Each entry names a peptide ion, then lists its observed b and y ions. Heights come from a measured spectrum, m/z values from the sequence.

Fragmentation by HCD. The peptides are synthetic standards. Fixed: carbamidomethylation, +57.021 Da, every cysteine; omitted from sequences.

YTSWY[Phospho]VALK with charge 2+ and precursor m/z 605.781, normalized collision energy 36
147.113 45 y1
260.197 25 y2
265.118 23 b2
331.234 42 y3
430.209 9 y6++
430.302 44 y4
673.332 76 y5
859.411 47 y6
946.443 100 y7
1047.491 28 y8

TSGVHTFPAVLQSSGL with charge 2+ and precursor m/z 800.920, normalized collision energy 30
132.102 15 y1
189.087 2 b2
189.123 33 y2
276.155 12 y3
345.177 14 b4
363.187 21 y4
449.725 7 b9++
482.236 14 b5
491.246 11 y5
499.259 26 b10++
555.801 12 b11++
583.283 20 b6
604.330 6 y6
619.830 4 b12++
663.346 8 b13++
730.352 52 b7
827.405 4 b8
871.488 8 y9
898.442 45 b9
997.510 100 b10
1110.594 51 b11
1238.653 21 b12
1325.685 5 b13

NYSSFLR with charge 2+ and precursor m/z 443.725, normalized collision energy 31
175.119 12 y1
278.114 7 b2
288.203 6 y2
435.271 8 y3
522.303 33 y4
609.336 100 y5
772.399 9 y6

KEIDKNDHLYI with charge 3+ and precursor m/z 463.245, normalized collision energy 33
132.102 100 y1
258.145 16 b2
295.165 64 y2
371.229 14 b3
486.256 26 b4
490.743 89 b8++
547.285 78 b9++
628.817 10 b10++
774.378 5 y6
980.480 10 b8

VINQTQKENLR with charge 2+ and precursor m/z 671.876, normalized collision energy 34
175.119 18 y1
213.160 34 b2
288.203 6 y2
327.203 16 b3
402.246 19 y3
444.749 7 y7++
455.261 5 b4
508.778 11 y8++
531.289 27 y4
556.309 4 b5
565.799 100 y9++
622.341 39 y10++
659.383 28 y5
684.367 1 b6
787.442 29 y6
888.490 48 y7
941.505 2 b8
1016.548 19 y8
1055.548 1 b9
1130.591 49 y9
1243.675 1 y10

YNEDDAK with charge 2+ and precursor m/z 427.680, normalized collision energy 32
147.113 53 y1
218.150 90 y2
278.114 14 b2
333.177 28 y3
448.204 32 y4
577.246 44 y5
691.289 100 y6